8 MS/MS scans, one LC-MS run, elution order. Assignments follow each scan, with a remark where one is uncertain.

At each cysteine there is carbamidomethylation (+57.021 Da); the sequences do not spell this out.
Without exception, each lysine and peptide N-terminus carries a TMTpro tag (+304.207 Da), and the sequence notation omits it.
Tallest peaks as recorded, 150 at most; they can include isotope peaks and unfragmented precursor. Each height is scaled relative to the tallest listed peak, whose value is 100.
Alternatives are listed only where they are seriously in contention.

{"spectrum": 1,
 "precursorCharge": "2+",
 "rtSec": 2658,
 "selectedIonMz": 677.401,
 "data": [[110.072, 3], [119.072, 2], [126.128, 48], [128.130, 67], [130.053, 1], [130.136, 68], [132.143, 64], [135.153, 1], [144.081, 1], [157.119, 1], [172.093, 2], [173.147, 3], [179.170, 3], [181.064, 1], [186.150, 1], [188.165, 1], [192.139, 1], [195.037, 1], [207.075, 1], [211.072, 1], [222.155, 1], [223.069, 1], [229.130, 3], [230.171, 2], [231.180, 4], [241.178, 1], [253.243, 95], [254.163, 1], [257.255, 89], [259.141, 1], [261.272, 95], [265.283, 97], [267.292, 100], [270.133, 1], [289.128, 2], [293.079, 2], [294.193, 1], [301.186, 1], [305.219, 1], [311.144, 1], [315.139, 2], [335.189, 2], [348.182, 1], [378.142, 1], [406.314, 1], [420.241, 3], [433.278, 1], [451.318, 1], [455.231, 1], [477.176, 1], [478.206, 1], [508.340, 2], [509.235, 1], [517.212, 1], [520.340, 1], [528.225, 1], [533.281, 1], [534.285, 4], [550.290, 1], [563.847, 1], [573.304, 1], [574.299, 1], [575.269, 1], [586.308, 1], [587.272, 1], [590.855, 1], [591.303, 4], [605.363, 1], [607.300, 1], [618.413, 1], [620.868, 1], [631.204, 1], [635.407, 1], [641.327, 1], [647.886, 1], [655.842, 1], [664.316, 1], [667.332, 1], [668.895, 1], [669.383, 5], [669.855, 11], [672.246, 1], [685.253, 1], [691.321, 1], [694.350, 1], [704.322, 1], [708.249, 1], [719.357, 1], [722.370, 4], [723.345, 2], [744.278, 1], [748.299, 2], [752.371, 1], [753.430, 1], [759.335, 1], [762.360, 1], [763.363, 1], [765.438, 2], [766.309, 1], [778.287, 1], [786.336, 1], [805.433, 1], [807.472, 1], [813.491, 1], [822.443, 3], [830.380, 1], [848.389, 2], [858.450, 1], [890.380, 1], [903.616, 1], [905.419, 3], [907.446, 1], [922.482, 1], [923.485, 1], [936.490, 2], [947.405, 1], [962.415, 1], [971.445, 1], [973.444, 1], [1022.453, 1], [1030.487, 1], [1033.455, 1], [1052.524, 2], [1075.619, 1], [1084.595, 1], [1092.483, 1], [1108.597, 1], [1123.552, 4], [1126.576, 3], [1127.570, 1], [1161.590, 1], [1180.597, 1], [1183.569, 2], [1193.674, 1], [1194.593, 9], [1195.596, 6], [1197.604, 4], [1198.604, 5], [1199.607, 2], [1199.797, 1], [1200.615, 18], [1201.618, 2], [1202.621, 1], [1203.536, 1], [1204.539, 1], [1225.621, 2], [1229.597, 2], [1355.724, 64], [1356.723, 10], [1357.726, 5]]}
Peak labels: none made
Top candidate: unknown

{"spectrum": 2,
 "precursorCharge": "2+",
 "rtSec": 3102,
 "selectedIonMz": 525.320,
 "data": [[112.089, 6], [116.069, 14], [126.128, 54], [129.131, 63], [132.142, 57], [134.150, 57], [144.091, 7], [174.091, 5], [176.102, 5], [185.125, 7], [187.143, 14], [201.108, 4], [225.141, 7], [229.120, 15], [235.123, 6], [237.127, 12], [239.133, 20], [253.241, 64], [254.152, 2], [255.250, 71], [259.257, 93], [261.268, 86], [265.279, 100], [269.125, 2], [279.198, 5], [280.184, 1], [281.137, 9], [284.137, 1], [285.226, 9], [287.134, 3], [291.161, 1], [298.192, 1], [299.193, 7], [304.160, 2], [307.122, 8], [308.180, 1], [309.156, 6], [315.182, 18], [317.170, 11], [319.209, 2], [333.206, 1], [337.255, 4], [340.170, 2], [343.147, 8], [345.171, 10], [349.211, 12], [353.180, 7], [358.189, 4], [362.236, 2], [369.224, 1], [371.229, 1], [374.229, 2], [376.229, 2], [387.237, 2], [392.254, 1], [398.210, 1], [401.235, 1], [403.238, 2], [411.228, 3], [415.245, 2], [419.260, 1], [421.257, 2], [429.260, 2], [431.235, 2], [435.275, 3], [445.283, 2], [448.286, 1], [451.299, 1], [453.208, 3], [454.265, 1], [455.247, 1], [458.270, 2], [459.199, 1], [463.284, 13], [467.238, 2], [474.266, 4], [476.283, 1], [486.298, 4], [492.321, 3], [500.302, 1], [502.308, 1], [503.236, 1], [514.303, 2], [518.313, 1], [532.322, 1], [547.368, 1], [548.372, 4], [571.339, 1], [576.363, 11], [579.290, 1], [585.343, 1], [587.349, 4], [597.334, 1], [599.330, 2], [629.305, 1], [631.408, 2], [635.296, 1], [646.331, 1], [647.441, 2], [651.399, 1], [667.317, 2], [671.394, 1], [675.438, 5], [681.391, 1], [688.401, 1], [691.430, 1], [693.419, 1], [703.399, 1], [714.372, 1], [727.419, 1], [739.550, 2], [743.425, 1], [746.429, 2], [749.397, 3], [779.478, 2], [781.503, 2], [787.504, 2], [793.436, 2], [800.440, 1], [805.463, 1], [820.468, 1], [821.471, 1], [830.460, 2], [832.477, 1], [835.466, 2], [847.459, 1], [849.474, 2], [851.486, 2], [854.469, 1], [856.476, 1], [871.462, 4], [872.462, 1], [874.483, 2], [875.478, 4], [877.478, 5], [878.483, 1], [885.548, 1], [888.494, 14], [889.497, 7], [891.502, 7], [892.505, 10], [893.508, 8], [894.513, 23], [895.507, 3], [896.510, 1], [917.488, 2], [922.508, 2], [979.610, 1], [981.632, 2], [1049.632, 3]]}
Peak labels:
126.128	reporter ion
129.131	reporter ion
132.142	reporter ion
134.150	reporter ion
229.120	y4-NH3++
287.134	y2-NH3
304.160	y2
362.236	b1
463.284	b2
474.266	y4
548.372	a3
576.363	b3
587.349	y5
647.441	a4
675.438	b4
688.401	y6
1049.632	parent
Top candidate: GTLVAER, probability 55%

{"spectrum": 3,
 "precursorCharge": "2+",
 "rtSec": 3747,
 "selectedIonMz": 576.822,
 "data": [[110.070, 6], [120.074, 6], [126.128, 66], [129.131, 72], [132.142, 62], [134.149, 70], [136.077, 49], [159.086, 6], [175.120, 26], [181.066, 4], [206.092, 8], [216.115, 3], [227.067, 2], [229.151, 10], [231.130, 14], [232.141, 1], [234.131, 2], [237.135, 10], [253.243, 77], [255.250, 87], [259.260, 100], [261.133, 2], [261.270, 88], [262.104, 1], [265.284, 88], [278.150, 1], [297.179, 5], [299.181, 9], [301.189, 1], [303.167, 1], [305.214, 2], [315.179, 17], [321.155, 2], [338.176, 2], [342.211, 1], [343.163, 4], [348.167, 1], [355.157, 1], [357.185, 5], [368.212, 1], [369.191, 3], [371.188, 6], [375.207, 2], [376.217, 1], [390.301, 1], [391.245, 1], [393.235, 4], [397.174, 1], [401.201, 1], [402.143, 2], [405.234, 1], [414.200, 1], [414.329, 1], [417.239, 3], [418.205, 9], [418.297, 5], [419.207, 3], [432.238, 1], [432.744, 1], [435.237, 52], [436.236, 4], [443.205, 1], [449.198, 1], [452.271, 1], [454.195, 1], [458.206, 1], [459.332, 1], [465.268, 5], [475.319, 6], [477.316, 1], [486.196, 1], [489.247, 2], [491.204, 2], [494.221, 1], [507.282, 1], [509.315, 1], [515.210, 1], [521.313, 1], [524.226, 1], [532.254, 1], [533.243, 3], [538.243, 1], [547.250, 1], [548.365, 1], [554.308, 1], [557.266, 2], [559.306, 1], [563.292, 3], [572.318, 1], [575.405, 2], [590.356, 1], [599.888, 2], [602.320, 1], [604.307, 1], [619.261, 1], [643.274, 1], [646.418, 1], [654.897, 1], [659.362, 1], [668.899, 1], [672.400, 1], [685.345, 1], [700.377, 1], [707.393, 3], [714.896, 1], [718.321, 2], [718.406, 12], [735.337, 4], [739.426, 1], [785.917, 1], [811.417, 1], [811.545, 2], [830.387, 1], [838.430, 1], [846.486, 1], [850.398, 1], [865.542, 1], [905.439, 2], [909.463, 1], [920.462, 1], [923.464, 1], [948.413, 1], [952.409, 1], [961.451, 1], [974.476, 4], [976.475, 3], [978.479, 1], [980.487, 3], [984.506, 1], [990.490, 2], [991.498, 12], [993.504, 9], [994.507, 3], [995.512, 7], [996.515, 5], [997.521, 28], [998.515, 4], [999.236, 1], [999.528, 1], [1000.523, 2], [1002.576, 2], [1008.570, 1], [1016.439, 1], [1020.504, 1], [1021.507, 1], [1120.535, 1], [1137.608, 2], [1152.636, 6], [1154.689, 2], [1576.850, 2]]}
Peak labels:
126.128	reporter ion
129.131	reporter ion
132.142	reporter ion
134.149	reporter ion
136.077	Imm-Y
175.120	y1
305.214	cleaved tag
321.155	y2-NH3
338.176	y2
390.301	a1
418.205	y3-NH3
418.297	b1
419.207	y3-NH3 13C
435.237	y3
436.236	y3 13C
475.319	b2
532.254	y4-H2O
533.243	y4-NH3
718.321	y6-NH3
718.406	b4
735.337	y6
1152.636	parent
Top candidate: LGQDPYR, probability 65%

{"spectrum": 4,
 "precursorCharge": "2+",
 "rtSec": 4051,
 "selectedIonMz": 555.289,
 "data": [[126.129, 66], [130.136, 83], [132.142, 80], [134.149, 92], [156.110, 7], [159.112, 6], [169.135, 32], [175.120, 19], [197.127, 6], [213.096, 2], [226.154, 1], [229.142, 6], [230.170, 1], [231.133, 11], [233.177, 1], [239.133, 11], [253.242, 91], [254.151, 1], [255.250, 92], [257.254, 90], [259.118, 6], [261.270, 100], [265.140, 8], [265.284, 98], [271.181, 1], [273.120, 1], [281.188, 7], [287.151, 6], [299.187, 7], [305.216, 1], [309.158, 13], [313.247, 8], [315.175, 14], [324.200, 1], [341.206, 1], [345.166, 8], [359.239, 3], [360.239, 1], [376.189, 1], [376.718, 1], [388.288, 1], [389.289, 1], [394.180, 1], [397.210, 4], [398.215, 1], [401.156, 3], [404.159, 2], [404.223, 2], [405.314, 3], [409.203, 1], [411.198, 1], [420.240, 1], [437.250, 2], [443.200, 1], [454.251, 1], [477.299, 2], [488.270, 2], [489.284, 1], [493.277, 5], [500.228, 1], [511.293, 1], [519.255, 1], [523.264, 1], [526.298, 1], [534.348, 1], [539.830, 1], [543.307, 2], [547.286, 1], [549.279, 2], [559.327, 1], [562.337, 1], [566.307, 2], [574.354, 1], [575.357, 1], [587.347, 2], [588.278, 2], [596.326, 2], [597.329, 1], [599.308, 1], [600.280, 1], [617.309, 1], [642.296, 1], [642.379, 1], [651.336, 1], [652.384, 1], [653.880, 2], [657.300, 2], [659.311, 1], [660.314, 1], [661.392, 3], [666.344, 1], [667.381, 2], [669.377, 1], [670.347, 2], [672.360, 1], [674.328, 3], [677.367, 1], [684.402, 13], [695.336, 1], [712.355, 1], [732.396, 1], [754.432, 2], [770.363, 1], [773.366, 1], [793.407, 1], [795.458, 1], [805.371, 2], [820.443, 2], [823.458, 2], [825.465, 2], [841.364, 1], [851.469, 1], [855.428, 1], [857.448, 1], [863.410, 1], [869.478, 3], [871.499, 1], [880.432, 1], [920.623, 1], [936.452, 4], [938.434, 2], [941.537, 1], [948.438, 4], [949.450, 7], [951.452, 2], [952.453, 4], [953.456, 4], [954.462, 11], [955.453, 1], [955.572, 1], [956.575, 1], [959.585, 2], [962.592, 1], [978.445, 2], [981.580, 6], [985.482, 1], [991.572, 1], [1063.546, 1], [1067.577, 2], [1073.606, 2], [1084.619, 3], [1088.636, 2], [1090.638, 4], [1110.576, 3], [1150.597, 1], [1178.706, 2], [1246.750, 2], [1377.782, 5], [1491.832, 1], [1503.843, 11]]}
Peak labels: none made
Top candidate: unknown
Seems to contain ions of: DEKPVEAIR, 3+, precursor 555.66. Ions: y1 175.120, y3 359.239, y5 587.347, y6 684.402, b3 981.580, b7 1377.782

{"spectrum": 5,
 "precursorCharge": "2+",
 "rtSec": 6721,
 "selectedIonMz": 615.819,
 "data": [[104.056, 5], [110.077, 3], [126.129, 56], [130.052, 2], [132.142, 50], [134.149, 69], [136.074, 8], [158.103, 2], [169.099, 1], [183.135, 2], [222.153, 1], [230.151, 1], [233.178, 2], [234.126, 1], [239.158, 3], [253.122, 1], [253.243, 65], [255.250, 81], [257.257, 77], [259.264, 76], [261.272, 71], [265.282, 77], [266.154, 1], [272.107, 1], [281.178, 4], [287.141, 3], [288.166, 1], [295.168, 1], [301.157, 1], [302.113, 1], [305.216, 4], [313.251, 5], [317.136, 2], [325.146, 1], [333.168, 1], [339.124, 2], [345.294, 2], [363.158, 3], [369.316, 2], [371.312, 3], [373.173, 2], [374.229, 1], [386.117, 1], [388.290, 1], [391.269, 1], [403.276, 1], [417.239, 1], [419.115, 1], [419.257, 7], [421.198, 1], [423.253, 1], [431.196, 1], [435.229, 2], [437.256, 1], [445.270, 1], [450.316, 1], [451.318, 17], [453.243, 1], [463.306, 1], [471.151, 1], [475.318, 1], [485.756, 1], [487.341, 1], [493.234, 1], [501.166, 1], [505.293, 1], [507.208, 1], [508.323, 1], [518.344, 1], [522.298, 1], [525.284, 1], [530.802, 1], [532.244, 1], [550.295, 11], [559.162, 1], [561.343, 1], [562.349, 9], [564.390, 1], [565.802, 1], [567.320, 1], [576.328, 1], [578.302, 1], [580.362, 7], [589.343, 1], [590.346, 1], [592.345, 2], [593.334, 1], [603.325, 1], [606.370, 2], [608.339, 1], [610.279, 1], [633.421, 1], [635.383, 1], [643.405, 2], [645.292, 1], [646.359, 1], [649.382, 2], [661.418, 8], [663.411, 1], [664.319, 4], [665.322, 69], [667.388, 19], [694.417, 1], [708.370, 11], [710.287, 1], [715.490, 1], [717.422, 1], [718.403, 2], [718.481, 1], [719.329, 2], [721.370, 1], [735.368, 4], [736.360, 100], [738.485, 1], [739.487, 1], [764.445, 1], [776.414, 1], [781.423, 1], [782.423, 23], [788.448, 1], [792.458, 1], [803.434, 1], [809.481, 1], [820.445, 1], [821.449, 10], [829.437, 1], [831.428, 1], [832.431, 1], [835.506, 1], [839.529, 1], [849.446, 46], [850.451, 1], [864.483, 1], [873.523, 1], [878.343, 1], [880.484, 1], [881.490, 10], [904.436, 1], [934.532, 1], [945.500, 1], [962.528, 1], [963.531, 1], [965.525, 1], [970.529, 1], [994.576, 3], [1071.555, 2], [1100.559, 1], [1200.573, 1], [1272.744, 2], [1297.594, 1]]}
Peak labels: none made
Top candidate: no confident match
Seems to contain ions of: NMDAIIVDSEK, 3+, precursor 615.01. Ions: y1 451.318, b2 550.295, y2 580.362, b3 665.322, b4 736.360, y4 782.423, b5 849.446, y5 881.490, b6 962.528, y6 994.576

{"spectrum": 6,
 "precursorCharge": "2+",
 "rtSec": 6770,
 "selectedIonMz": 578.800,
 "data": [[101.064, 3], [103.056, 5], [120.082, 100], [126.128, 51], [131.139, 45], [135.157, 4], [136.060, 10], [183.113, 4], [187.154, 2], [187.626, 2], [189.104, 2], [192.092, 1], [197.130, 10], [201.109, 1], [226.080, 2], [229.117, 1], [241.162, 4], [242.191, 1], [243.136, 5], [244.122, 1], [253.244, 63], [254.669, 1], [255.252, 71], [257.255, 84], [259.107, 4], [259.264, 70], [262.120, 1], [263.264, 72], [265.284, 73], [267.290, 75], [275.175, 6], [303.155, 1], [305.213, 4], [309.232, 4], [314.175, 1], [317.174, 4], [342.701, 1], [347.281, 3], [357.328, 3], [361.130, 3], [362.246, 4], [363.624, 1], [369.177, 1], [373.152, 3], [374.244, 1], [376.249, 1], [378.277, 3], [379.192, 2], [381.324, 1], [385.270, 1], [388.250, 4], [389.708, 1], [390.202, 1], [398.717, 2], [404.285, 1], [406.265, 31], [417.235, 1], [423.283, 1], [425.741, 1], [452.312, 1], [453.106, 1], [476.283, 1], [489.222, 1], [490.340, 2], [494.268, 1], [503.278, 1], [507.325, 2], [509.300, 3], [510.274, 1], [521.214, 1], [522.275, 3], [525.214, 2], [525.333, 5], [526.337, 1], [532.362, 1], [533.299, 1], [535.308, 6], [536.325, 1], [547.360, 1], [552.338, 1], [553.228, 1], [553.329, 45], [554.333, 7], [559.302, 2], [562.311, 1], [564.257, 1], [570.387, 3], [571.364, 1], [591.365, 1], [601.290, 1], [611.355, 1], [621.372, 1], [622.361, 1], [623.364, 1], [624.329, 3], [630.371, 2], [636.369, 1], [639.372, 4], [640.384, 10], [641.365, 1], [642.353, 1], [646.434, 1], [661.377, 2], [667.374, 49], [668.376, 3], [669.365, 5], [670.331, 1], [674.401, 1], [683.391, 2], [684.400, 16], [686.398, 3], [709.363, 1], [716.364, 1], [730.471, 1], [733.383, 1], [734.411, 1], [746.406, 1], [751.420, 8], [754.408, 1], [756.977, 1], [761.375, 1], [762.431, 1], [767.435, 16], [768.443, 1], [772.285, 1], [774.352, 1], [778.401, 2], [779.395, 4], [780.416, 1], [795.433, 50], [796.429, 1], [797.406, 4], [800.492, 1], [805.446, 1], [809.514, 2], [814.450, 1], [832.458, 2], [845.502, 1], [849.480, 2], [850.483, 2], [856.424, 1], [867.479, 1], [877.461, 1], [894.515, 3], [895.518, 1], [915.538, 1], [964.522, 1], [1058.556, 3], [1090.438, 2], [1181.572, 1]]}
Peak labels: none made
Top candidate: unassigned

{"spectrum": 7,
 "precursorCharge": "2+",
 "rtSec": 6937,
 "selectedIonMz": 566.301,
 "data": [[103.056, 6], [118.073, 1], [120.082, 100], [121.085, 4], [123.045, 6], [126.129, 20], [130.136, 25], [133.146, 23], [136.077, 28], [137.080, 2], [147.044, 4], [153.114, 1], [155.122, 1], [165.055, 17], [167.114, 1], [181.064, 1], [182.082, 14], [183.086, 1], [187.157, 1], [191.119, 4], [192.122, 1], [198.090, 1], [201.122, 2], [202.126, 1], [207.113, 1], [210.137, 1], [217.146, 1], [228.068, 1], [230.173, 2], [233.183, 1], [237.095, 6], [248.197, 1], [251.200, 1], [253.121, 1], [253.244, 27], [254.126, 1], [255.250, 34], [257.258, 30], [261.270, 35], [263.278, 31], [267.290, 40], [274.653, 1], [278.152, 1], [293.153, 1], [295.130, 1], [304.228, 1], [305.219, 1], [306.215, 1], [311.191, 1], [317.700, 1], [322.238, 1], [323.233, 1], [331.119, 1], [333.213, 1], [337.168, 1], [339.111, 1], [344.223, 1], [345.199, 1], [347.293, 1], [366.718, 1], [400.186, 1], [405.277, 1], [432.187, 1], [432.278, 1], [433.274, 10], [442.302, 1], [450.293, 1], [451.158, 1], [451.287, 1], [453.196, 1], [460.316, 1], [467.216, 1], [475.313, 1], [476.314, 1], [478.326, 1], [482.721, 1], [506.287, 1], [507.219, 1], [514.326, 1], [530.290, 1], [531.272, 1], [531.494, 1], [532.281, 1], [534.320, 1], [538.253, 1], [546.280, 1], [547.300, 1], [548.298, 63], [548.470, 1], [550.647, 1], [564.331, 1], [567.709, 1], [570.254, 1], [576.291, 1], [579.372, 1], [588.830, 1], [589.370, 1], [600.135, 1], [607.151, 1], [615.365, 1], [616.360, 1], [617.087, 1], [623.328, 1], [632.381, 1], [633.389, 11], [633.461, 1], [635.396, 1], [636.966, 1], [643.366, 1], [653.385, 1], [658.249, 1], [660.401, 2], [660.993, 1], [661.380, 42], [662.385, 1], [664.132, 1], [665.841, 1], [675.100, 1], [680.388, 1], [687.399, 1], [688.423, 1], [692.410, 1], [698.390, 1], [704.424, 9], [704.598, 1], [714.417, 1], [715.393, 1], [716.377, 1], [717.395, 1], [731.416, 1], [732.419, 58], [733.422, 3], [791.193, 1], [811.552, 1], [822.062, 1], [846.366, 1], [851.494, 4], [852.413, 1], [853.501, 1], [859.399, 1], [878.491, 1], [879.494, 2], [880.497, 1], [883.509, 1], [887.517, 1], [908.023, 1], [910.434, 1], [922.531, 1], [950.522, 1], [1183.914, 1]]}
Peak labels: none made
Top candidate: unassigned

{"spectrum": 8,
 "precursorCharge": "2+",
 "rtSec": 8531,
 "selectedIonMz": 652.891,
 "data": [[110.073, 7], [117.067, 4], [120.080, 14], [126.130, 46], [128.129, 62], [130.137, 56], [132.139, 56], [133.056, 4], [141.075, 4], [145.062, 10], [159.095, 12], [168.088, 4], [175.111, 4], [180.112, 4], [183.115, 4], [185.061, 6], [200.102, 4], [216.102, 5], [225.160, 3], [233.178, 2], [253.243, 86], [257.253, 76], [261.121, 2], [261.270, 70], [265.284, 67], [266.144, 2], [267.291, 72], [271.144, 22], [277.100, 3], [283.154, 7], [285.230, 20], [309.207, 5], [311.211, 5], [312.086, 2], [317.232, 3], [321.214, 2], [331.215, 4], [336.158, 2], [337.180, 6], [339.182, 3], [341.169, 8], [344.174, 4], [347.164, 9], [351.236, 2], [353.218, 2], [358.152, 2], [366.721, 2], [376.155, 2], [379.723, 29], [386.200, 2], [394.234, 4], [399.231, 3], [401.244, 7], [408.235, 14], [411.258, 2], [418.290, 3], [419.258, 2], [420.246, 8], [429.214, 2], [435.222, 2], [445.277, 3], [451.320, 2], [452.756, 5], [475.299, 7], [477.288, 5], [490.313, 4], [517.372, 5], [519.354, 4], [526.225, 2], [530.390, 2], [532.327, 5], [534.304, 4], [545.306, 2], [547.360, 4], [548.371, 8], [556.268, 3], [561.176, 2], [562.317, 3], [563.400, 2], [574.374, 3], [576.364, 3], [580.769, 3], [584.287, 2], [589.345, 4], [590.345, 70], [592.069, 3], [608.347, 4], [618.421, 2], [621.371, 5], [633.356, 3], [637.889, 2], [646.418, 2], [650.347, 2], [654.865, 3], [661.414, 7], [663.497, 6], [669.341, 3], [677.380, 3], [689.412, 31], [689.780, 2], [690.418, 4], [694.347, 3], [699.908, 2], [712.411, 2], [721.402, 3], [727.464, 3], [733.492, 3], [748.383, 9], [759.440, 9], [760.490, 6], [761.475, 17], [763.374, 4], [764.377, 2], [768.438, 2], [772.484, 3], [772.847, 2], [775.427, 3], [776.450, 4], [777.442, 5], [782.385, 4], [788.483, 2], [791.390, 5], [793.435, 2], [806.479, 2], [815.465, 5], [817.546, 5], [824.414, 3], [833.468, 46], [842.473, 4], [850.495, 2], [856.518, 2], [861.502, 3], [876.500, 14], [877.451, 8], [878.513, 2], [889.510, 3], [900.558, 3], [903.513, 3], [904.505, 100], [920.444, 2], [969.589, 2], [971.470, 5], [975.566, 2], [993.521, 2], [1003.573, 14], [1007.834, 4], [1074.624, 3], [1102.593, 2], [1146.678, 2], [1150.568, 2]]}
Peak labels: none made
Top candidate: unassigned

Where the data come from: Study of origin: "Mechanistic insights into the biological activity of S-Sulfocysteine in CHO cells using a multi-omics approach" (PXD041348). The sample was obtained from Cricetulus griseus. Cell pellets lysed in RIPA, reduced/alkylated, on-bead trypsin digestion (KingFisher), TMTpro 16plex labeling, mixed, high-pH reversed-phase fractionation; nanoLC on Aurora C18 column with timsTOF Pro in DDA-PASEF positive mode. The sample: run type: fraction series; strain: CHO-K1 GS; material: cells; extract: tryptic peptides, high pH reversed-phase fraction; fraction: fraction 2. Cleaved with trypsin. Tandem mass spectra were obtained on timsTOF Pro.